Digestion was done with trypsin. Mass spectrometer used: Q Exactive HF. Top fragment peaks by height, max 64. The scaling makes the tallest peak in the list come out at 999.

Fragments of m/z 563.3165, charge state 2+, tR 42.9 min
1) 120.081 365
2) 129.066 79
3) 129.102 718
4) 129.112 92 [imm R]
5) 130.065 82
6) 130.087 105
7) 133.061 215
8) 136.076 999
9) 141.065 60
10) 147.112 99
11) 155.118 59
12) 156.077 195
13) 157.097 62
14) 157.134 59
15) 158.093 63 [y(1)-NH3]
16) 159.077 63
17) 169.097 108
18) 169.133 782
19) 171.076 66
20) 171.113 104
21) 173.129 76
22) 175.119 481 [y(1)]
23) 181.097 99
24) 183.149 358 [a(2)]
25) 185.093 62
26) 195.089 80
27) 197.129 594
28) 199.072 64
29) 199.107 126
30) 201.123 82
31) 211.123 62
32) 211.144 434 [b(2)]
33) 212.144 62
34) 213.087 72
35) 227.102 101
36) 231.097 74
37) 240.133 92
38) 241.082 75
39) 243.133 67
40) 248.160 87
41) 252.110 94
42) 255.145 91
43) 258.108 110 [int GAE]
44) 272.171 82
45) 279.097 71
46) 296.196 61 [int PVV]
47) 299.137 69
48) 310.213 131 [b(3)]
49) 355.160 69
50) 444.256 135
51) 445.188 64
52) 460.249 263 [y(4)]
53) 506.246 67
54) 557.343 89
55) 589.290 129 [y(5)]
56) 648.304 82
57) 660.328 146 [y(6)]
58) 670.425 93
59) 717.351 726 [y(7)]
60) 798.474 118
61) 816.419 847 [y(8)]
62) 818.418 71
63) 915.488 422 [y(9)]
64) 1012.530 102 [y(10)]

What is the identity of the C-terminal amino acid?
Arginine (R).

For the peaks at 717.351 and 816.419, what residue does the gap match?
The gap is 99.068, which matches valine (V), residue mass 99.068.

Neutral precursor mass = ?
1124.618 Da, where the mass equals 2 times (m/z − 1.00728).

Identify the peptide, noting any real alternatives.
LPVVGAEGVER
Confidence: 99%
Lower-ranked matches: none close

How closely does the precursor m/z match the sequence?
With a calculated m/z of 563.3168, the error comes to -0.5 ppm.

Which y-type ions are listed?
y1, y4, y5, y6, y7, y8, y9 and y10.